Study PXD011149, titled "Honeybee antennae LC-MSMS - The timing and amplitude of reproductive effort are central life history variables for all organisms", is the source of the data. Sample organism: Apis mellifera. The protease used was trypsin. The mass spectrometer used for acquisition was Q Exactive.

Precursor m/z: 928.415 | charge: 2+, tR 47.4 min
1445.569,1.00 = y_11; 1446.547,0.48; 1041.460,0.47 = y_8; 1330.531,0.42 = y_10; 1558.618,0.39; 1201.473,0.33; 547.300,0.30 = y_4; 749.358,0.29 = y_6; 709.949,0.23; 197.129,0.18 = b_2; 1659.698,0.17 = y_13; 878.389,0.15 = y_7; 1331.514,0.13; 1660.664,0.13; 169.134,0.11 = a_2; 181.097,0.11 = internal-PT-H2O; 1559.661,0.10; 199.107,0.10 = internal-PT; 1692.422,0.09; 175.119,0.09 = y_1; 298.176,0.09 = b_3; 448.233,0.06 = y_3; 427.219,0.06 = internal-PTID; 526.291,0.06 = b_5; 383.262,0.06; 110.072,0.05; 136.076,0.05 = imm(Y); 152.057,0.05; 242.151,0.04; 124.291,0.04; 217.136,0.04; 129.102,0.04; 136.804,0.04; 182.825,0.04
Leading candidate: VPTIDEC[Carbamidomethyl]YESDVIC[Carbamidomethyl]R (0.99)
Modifications: carbamidomethylation on C7 and carbamidomethylation on C14; Elemental formula: C77H122N20O29S2; Theoretical neutral mass: 1854.8128 Da; Bond coverage: 10 of 14; Order not shown by the fragments: V1-P2, E6-C7, S10-D11, I13-C14